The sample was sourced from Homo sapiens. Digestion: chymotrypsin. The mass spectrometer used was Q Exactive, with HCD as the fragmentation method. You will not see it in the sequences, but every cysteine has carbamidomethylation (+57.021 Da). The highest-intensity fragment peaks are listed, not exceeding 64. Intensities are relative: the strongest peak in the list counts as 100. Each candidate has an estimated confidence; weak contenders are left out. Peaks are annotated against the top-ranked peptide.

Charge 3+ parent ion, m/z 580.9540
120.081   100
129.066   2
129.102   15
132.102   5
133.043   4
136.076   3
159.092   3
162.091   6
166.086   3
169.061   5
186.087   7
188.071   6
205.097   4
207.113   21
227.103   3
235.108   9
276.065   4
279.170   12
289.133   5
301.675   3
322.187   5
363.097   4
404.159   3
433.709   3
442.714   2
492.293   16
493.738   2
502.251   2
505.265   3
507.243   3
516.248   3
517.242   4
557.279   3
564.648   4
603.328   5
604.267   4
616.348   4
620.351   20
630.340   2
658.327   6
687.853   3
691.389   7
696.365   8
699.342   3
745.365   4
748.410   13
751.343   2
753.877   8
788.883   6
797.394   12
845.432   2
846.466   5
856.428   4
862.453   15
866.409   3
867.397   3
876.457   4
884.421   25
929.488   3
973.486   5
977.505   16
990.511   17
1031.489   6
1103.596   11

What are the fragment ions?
[(166.09, "y1"), (322.19, "y2"), (492.29, "y4"), (620.35, "y5"), (691.39, "y6"), (748.41, "y7"), (862.45, "y8"), (990.51, "y9"), (1103.60, "y10"), (616.35, "y11^2"), (696.37, "y12^2"), (753.88, "y13^2"), (797.39, "y14^2"), (235.11, "b2"), (751.34, "b6"), (603.33, "y5-NH3"), (845.43, "y8-NH3"), (973.49, "y9-NH3"), (687.85, "y12-NH3^2"), (745.37, "y13-NH3^2"), (788.88, "y14-NH3^2"), (207.11, "a2"), (129.07, "int. GA"), (186.09, "int. QG"), (276.07, "int. DC"), (289.13, "int. CK"), (363.10, "int. SDC"), (404.16, "int. DCK"), (517.24, "int. DCKI"), (120.08, "imm. F"), (133.04, "imm. C(cam)")]

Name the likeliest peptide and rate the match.
1) FSDCKIQNGAQGIRF (confidence 99%)

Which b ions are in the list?
b2 and b6.

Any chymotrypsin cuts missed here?
1, namely after F1.

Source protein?
Heterogeneous nuclear ribonucleoprotein H (HNRNPH1, P31943), residues 31 to 45.

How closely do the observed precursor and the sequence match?
We calculate m/z 580.9544, so the error is -0.7 ppm.